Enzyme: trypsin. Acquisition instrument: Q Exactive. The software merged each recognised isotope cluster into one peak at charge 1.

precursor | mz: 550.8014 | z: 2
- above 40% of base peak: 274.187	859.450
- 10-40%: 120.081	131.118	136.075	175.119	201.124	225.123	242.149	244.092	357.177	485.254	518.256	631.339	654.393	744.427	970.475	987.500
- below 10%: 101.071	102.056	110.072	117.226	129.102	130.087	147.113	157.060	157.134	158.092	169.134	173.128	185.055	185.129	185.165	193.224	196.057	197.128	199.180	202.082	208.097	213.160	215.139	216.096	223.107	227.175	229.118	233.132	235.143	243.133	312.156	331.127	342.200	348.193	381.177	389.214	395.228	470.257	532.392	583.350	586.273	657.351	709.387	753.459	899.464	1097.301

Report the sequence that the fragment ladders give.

The neutral mass of the precursor (m/z 550.8014, 2+) is 1099.588 Da.

Beginning at water plus a proton (19.018), read the y ions from the C-terminus:
y1 175.119: +156.101 = R
y2 274.187: +99.068 = V
y3 389.214: +115.027 = D
y4 518.256: +129.042 = E
y5 631.339: +113.083 = L/I
y6 744.427: +113.088 = L/I
y7 859.450: +115.023 = D
y8 987.500: +128.050 = Q
Beyond the last y ion, up to the whole peptide (MH+): 113.10 = L/I

b ions in order from the N-terminus, measured from a proton (1.007):
b2 242.149: +241.142 = a mass that would fit L/I + Q
b3 357.177: +115.028 = D
b4 470.257: +113.080 = L/I
b5 583.350: +113.093 = L/I

Answer: the peptide is IQDIIEDVR, with calculated mass 1099.587 Da. The masses do not tell L from I, so that choice is not read from the ladders.

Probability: 99%
Peak annotations: imm. Q 101.071 | imm. E 102.056 | y1-NH3 158.092 | y1 175.119 | int. II-CO 199.180 | int. DI-CO 201.124 | int. IE-CO 215.139 | int. QD-CO 216.096 | b2-NH3 225.123 | int. II 227.175 | int. DI 229.118 | b2 242.149 | int. IE 243.133 | int. QD 244.092 | y2 274.187 | int. DII 342.200 | b3 357.177 | y3 389.214 | b4 470.257 | y8-H2O²⁺ 485.254 | y4 518.256 | b5 583.350 | y5 631.339 | y6 744.427 | y7 859.450 | y8-NH3 970.475 | y8 987.500